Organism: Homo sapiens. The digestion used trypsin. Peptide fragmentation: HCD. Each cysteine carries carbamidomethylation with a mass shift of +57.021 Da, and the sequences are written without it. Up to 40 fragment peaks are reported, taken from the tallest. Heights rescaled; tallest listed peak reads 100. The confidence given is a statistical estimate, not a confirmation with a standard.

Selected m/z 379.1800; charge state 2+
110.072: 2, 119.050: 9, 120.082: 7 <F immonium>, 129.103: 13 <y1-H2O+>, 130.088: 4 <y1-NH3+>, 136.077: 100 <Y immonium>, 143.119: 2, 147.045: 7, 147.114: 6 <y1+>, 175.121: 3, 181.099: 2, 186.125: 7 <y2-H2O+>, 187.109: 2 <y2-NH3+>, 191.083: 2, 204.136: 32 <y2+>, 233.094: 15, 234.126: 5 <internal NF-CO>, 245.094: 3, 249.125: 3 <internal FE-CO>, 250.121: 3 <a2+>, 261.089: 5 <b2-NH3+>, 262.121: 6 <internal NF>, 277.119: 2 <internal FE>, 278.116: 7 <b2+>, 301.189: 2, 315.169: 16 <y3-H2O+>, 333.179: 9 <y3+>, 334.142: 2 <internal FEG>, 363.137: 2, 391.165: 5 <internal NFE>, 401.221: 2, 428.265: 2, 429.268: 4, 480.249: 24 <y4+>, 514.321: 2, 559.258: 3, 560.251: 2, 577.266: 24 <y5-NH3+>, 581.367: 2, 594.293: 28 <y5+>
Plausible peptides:
  YNFEGK (prob. 90%)
Molecular formula: C35H48N8O11
Theoretical neutral mass: 756.3443 Da
Mass error: +1.6 ppm
Bonds covered: 5 of 5
Taxon: Homo sapiens
Order not shown by the fragments: none